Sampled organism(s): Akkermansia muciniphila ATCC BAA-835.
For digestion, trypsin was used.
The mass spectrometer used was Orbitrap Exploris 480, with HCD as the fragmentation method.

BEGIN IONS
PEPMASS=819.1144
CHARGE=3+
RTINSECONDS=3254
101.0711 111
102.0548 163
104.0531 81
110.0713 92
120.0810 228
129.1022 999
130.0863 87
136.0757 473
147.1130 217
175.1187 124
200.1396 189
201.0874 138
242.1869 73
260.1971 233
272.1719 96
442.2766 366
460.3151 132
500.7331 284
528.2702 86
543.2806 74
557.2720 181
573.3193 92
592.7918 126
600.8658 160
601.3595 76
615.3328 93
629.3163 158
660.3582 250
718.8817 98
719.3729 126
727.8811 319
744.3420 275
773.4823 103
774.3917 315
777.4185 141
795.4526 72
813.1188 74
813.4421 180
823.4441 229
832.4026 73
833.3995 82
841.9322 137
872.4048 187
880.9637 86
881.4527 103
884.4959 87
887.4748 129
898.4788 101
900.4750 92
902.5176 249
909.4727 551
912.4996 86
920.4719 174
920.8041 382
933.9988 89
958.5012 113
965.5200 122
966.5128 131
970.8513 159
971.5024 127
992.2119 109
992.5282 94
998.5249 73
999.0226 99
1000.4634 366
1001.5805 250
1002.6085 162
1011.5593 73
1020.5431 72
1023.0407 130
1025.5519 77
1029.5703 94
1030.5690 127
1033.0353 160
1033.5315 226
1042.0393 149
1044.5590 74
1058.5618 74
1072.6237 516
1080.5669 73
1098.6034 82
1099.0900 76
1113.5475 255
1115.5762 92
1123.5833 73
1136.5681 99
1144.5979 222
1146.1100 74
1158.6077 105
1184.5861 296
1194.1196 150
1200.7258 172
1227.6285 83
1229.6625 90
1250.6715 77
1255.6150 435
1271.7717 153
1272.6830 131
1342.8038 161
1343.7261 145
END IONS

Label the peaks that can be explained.
147.1130 is y1, 260.1971 is y2, 460.3151 is y4, 773.4823 is y7, 902.5176 is y8, 1001.5805 is y9, 1072.6237 is y10, 1200.7258 is y11, 600.8658 is y11²⁺, 1271.7717 is y12, 1342.8038 is y13, 528.2702 is b4, 629.3163 is b5, 744.3420 is b6, 872.4048 is b7, 1000.4634 is b8, 500.7331 is b8²⁺, 1113.5475 is b9, 557.2720 is b9²⁺, 1184.5861 is b10, 592.7918 is b10²⁺, 1255.6150 is b11, 727.8811 is b13²⁺, 777.4185 is b14²⁺, 841.9322 is b15²⁺, 898.4788 is b16²⁺, 933.9988 is b17²⁺, 998.5249 is b18²⁺, 1042.0393 is b19²⁺, 129.1022 is y1-H2O, 130.0863 is y1-NH3, 242.1869 is y2-H2O, 884.4959 is y8-H2O, 718.8817 is b13-H2O²⁺, 719.3729 is b13-NH3²⁺, 1033.0353 is b19-H2O²⁺, 1033.5315 is b19-NH3²⁺, 1146.1100 is b21-H2O²⁺, 1227.6285 is a11, 813.1188 is prec-H2O³⁺, 813.4421 is prec-NH3³⁺, 200.1396 is int. AK, 101.0711 is Q immonium, 102.0548 is E immonium, 999.0226 is b18²⁺ M+1

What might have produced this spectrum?
RGQWTDQQLAAKAVELAESILK (confidence 0.99)
Probable co-eluting peptide: EAYPLRSIVEANIGDVGRFAEVLNSMPAVR/4 at m/z 819.19, with 175.1187 is y1, 201.0874 is b2, 442.2766 is y4, 573.3193 is y5, 774.3917 is y7, 887.4748 is y8, 1029.5703 is b9, 1229.6625 is b11